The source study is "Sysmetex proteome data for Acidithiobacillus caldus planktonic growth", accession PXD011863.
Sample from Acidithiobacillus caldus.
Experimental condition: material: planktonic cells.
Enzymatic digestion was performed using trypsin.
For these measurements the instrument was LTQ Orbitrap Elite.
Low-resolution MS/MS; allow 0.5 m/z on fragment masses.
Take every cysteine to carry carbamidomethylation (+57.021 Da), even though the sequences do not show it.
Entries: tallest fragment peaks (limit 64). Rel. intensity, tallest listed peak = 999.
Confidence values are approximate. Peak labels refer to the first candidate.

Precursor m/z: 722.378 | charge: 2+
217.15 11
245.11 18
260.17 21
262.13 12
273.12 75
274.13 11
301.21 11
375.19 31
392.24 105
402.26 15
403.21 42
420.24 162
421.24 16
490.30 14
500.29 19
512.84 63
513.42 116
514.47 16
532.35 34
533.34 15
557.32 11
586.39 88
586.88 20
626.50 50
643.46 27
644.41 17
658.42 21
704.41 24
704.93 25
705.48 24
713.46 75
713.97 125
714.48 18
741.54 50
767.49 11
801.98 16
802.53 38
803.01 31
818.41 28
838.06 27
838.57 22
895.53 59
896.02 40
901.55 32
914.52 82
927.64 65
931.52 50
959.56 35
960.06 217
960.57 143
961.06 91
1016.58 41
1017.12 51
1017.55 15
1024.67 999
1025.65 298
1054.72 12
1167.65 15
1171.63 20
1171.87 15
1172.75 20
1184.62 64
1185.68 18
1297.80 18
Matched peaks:
260.17  y2+
273.12  b3+
392.24  a4+
402.26  b4-H2O+
403.21  b4-NH3+
420.24  b4+
421.24  b4+ isotope
500.29  b5-NH3+
512.84  y10++
513.42  y5+
514.47  y5+ isotope
557.32  b6-NH3+
586.39  y11++
626.50  y6+
643.46  y12++
713.46  precursor-H2O++
741.54  y7+
818.41  b8+
914.52  b9-NH3+
927.64  y9+
931.52  b9+
1024.67  y10+
1025.65  y10+ isotope
1184.62  b12+
1185.68  b12+ isotope
Suggested sequence: TGNFPGEDLPGVIK
Probability: 99%
Formula: C65H102N16O21 | Backbone bonds with an ion: 8 of 13 | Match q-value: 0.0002